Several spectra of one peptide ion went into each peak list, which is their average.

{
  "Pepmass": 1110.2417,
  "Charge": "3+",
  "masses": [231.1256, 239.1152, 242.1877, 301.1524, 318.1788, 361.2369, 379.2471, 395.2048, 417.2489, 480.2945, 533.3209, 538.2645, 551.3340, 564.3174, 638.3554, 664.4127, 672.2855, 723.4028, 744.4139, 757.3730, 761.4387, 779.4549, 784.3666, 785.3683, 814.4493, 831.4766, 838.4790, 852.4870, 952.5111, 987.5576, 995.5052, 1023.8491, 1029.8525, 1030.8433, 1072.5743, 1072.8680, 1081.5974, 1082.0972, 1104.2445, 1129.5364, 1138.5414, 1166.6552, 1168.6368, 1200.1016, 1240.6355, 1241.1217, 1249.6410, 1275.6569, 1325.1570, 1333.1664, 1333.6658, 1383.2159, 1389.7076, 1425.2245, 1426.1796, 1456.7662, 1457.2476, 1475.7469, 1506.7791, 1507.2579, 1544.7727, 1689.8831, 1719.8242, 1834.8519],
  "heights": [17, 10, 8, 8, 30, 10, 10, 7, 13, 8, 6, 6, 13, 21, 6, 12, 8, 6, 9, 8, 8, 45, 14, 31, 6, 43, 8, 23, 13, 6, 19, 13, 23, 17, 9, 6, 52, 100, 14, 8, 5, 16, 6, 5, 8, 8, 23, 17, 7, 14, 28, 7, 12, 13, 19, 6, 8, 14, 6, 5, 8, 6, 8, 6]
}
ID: IKHTAIDGGTFQNEITDRNVMGVPAVFVNGK [90%]
PTMs: none
Calculated mass: 3327.7034 Da
Source protein: Alkyl hydroperoxide reductase subunit F (ahpF, P35340)
Order taken from the database: I1-K2, G8-D17, R18-M21, P24-A25, N29-K31
Annotated peaks: 318.1788 y(3), 417.2489 y(4), 564.3174 y(5), 831.4766 y(8), 987.5576 y(10), 744.4139 y(14)^2, 1275.6569 y(24)^2, 1333.1664 y(25)^2, 1389.7076 y(26)^2, 1425.2245 y(27)^2, 1475.7469 y(28)^2, 1029.8525 y(29)^3, 242.1877 b(2), 379.2471 b(3), 480.2945 b(4), 551.3340 b(5), 664.4127 b(6), 779.4549 b(7), 1200.1016 b(22)^2, 1249.6410 b(23)^2, 1333.6658 b(25)^2, 1383.2159 b(26)^2, 1456.7662 b(27)^2, 301.1524 y(3)-17, 814.4493 y(8)-17, 361.2369 b(3)-18, 533.3209 b(5)-18, 761.4387 b(7)-18, 1240.6355 b(23)-18^2, 1241.1217 b(23)-17^2, 1325.1570 b(25)-17^2, 1104.2445 precursor-18^3, 239.1152 internal-HT, 1457.2476 b(27)^2+i

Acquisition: Taxon: Escherichia coli. Acquired with HCD fragmentation.